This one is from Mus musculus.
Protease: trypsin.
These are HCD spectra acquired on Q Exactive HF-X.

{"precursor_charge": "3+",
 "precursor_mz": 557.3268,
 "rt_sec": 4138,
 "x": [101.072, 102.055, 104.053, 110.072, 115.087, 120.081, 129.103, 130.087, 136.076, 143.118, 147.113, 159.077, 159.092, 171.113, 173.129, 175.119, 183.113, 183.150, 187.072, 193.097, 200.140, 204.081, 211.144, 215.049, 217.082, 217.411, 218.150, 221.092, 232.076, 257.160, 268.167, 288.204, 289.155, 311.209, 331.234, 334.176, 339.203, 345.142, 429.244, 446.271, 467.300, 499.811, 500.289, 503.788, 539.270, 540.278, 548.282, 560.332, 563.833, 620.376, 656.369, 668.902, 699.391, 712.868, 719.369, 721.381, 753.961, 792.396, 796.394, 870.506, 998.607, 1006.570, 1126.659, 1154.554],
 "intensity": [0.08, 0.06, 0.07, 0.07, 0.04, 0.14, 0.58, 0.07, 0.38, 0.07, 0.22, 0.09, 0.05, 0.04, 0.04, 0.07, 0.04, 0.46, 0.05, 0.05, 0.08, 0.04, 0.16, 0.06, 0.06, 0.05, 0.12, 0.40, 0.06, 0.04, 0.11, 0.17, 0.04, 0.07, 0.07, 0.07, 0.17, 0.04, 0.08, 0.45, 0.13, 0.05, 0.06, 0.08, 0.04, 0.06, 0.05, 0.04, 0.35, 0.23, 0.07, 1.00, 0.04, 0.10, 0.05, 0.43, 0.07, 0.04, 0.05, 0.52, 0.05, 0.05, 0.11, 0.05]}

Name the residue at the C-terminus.
Lysine, K.

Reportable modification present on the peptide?
None.

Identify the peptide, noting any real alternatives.
YGIPIGAKPTNVQLAK
Match confidence: confident, 99%

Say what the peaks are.
  101.072 Imm-Q
  129.103 y1-18
  130.087 y1-17
  136.076 Imm-Y
  143.118 int GI-28
  147.113 y1
  171.113 int GI
  183.150 int IP-28
  193.097 a2
  200.140 y2-18
  211.144 int IP
  218.150 y2
  221.092 b2
  257.160 int GAK
  268.167 int GIP
  331.234 y3
  334.176 b3
  339.203 int PIGA
  446.271 y13^3+
  467.300 int PIGAK
  540.278 int PTNVQ
  563.833 y11^2+
  620.376 y12^2+
  668.902 y13^2+
  753.961 y15^2+
  870.506 y8
  998.607 y9
  1126.659 y11